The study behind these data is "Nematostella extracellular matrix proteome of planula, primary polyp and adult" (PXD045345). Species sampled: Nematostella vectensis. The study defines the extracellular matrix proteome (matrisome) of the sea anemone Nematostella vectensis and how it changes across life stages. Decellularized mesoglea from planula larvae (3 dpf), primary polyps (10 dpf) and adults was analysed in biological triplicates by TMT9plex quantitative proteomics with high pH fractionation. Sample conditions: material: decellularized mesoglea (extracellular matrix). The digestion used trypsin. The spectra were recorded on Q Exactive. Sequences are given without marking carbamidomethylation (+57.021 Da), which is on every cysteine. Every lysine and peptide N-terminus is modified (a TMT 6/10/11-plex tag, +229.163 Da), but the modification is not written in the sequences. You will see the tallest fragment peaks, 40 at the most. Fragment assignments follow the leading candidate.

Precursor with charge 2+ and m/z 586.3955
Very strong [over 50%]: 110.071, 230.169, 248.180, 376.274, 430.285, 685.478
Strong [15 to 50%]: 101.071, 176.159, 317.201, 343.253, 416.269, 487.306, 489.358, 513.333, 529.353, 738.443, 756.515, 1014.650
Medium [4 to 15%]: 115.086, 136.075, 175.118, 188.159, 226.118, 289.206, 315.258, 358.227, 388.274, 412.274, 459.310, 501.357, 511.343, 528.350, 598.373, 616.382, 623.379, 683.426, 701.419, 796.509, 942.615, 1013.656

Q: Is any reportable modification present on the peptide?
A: No, there is none to report.

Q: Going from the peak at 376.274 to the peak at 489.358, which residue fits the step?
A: The match is leucine or isoleucine (L/I): gap 113.084, residue mass 113.084.

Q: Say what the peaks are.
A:
mz,ion
376.27,y1+
489.36,y2+
685.48,y4+
756.52,y5+
317.20,b1+
416.27,b2+
487.31,b3+
683.43,b5+
796.51,b6+
289.21,a1+
388.27,a2+
459.31,a3+
230.17,tag ion

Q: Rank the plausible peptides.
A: SVAPVIK
Reliability: high
Next best: none

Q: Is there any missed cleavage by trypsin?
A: None were missed.